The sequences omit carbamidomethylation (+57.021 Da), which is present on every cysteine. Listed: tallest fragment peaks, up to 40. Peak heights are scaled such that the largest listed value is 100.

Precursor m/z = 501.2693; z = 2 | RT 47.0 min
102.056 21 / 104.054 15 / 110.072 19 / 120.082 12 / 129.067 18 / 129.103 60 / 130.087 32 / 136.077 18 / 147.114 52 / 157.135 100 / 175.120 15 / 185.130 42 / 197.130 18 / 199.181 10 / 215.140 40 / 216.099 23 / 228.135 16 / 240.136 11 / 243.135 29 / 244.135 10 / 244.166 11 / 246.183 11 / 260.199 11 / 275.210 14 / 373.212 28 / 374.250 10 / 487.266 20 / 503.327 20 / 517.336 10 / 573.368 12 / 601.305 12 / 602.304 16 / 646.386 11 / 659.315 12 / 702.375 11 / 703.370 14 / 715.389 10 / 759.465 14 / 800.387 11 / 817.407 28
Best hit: ALNDDVNLK
Posterior probability: 99%
Modifications: none
Elemental formula: C42H72N12O16
Precursor mass error: +5.1 ppm
Explained intensity: 41%
Cleavages seen: 4 of 8
Protein match: Phospholipid/glycerol acyltransferase domain-containing protein (CAALFM_C209070CA, A0A1D8PIC6)
Protein's organism: Candida albicans
Neutral mass: 1000.524 Da
Order not shown by the fragments: A1-L2, D4-N7
Fragment assignments:
y1-H2O: 129.10
y1-NH3: 130.09
y1: 147.11
a2: 157.14
b2: 185.13
y2: 260.20
y6: 703.37
y7-NH3: 800.39
y7: 817.41

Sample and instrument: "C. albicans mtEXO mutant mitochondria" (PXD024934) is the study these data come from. The sample comes from Candida albicans. The proteins underwent trypsin digestion. MS2 spectra: HCD, acquired on LTQ Orbitrap Elite.